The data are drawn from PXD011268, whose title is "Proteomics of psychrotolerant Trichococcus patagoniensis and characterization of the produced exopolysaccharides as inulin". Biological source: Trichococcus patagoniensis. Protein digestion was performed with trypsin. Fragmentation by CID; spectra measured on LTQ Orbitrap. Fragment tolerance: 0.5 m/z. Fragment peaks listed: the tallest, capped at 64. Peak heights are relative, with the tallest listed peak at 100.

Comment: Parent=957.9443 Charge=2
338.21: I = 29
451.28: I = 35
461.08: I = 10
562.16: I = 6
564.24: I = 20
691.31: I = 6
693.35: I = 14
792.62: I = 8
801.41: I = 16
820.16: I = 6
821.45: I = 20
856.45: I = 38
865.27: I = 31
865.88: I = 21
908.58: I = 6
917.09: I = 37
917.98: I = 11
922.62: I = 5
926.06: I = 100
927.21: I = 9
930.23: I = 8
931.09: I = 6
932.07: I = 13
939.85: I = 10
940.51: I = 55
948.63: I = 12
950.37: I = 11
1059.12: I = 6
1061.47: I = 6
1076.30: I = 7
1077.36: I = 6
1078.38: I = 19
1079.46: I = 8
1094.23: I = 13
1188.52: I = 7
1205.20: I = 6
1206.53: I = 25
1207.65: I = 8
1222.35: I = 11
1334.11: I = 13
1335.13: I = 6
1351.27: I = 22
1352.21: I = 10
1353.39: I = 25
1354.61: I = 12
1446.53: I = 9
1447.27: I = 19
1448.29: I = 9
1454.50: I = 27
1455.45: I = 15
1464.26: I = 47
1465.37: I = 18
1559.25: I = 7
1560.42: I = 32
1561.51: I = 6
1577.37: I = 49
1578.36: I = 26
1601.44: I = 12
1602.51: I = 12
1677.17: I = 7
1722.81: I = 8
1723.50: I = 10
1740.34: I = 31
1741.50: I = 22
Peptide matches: {"ANQM[+15.9949]TM[+15.9949]QQEQELLYR": "99%"}
Mods: oxidation on M4 and oxidation on M6 | Formula: C78H127N23O29S2 | Calculated mass: 1913.8611 Da | Mass error: +6.7 ppm | Matched intensity: 69% | Bonds covered: 14 of 14 | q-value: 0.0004 | Source protein: Aspartokinase (C8U37_105124, A0A2T5IN30) | Species: Trichococcus patagoniensis | Observed mass: 1913.874 Da | Order taken from the database: none
Assignments:
338.21: I = 29 y2
451.28: I = 35 y3
461.08: I = 10 b4
562.16: I = 6 b5
564.24: I = 20 y4
691.31: I = 6 b6-H2O
693.35: I = 14 y5
792.62: I = 8 ?
801.41: I = 16 y12^2
820.16: I = 6 b7-NH3
821.45: I = 20 y6
856.45: I = 38 y13-H2O^2
865.27: I = 31 y13^2
865.88: I = 21 ?
908.58: I = 6 ?
917.09: I = 37 ?
917.98: I = 11 ?
922.62: I = 5 y14^2
926.06: I = 100 ?
927.21: I = 9 ?
930.23: I = 8 ?
931.09: I = 6 ?
932.07: I = 13 ?
939.85: I = 10 ?
940.51: I = 55 ?
948.63: I = 12 parent-H2O^2
950.37: I = 11 y7
1059.12: I = 6 ?
1061.47: I = 6 y8-NH3
1076.30: I = 7 b9-H2O
1077.36: I = 6 ?
1078.38: I = 19 y8
1079.46: I = 8 y8 13C
1094.23: I = 13 b9
1188.52: I = 7 y9-H2O
1205.20: I = 6 b10-NH3
1206.53: I = 25 y9
1207.65: I = 8 y9 13C
1222.35: I = 11 b10
1334.11: I = 13 ?
1335.13: I = 6 ?
1351.27: I = 22 b11
1352.21: I = 10 b11 13C
1353.39: I = 25 y10
1354.61: I = 12 ?
1446.53: I = 9 b12-H2O
1447.27: I = 19 b12-NH3
1448.29: I = 9 b12-NH3 13C
1454.50: I = 27 y11
1455.45: I = 15 y11 13C
1464.26: I = 47 b12
1465.37: I = 18 b12 13C
1559.25: I = 7 ?
1560.42: I = 32 b13-NH3
1561.51: I = 6 b13-NH3 13C
1577.37: I = 49 b13
1578.36: I = 26 b13 13C
1601.44: I = 12 y12
1602.51: I = 12 y12 13C
1677.17: I = 7 ?
1722.81: I = 8 ?
1723.50: I = 10 b14-NH3
1740.34: I = 31 b14
1741.50: I = 22 b14 13C